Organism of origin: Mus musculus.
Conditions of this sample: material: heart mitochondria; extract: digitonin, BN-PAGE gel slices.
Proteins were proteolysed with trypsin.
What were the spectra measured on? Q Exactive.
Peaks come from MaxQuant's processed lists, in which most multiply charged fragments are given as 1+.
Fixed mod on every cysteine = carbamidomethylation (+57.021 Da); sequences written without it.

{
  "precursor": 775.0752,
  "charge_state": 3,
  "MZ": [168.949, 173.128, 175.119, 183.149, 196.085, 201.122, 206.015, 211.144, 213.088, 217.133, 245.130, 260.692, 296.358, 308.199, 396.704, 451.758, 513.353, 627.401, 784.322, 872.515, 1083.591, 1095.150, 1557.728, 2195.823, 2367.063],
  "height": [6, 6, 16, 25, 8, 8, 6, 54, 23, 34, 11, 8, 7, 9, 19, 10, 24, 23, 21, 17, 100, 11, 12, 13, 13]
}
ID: FPPLISINENDPDLMNPIKR
Probability: 90%
Mods: none
Molecular formula: C104H167N27O31S
Monoisotopic mass: 2322.2042 Da
Mass error: -0.2 ppm
Intensity explained: 66%
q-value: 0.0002
Residues whose order the peaks leave open: F1-P2, P3-D11, P12-M15, P17-K19
Fragment assignments: 175.119 = y1 | 513.353 = y4 | 627.401 = y5 | 1083.591 = y9 | 245.130 = b2 | 217.133 = a2 | 183.149 = internal-PL-CO | 211.144 = internal-PL | 213.088 = internal-DP | 308.199 = internal-PPL